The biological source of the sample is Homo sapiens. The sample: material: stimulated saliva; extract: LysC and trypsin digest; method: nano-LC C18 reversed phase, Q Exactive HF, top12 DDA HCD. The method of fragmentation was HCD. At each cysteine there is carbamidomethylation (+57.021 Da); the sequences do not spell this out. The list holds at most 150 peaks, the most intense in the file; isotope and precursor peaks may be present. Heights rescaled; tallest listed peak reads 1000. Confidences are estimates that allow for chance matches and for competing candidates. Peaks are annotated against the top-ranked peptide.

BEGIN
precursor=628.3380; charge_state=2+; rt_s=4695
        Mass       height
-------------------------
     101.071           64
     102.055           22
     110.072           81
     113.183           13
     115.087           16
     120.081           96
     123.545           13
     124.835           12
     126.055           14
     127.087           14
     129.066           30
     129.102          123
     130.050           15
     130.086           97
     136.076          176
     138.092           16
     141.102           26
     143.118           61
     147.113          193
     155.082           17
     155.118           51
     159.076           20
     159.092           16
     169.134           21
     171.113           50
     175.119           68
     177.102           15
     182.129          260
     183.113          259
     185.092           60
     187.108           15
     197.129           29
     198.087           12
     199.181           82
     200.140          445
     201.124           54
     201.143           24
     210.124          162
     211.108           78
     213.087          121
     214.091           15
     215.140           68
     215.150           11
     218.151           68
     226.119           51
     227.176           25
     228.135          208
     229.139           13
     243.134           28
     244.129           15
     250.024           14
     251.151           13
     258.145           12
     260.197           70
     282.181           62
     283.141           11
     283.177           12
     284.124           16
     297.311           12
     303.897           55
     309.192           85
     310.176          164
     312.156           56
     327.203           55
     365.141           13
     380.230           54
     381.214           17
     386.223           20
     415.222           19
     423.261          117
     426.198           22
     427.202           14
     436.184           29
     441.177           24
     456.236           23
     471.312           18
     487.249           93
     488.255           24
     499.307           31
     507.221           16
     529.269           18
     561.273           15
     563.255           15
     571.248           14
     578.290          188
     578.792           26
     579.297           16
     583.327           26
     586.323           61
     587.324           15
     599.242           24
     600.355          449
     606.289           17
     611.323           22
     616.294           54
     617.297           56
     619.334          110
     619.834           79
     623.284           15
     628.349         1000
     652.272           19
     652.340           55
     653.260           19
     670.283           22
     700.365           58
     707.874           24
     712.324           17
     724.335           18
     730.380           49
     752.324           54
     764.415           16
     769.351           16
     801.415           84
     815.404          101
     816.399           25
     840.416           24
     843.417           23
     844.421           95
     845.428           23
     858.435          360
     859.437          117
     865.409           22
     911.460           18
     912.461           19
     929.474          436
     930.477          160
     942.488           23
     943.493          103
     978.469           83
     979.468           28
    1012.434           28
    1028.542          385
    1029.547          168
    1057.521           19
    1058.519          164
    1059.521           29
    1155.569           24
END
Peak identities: y1 +K (147.113) | y2 +I (260.197) | y3 +Y (423.261) | y4 +Y (586.323) | y5 +N (700.365) | y6 +T (801.415) | y7 +G (858.435) | y8 +A (929.474) | y9 +V (1028.542) | b2 +QV (228.135) | b3 +V (327.203) | y1-H2O (129.102) | y1-NH3 (130.086) | y8-H2O (911.460) | y8-H2O++ (456.236) | b2-H2O (210.124) | b2-NH3 (211.108) | b3-H2O (309.192) | b3-NH3 (310.176) | b4-H2O (380.230) | b4-NH3 (381.214) | b7-H2O (652.340) | b8-H2O (815.404) | b9-H2O (978.469) | a1 (101.071) | a2 (200.140) | precursor-H2O++ (619.334) | int(AG) (129.066) | int(VA-CO) (143.118) | int(GT) (159.076) | int(VA) (171.113) | int(GTNY) (436.184) | int(NYY) (441.177) | Y immonium (136.076) | a2 isotope (201.143) | b2 isotope (229.139) | y4 isotope (587.324) | precursor-H2O++ isotope (619.834) | y7 isotope (859.437) | y8-H2O isotope (912.461) | y8 isotope (930.477) | b9-H2O isotope (979.468) | y9 isotope (1029.547)
Proposed peptides:
  QVVAGTNYYIK	0.99
Matched intensity: 48%
Cleavages seen: 9 of 10
Stretches of unproven order: Q1-V2